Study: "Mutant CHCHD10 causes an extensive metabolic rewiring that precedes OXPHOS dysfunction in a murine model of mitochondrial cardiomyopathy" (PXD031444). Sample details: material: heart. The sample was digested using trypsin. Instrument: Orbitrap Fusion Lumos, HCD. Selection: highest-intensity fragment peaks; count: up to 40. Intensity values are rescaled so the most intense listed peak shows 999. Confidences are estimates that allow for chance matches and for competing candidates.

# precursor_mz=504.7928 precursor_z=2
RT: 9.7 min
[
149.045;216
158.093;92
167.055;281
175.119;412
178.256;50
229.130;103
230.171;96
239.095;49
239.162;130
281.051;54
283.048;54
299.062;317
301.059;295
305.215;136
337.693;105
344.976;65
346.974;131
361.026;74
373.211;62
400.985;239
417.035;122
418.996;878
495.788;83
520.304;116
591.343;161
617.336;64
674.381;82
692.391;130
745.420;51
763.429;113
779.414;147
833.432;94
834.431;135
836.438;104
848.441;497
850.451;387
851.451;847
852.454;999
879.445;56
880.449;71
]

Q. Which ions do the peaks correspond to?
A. {"175.119": "y1", "591.343": "b4", "305.215": "whole tag", "692.391": "b5", "520.304": "b3", "763.429": "b6", "229.130": "y2-NH3", "158.093": "y1-NH3", "495.788": "precursor-H2O++", "674.381": "b5-H2O", "617.336": "y7", "745.420": "b6-H2O"}

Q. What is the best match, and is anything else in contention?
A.
- (tmtpro)-SGAATAAR, 99%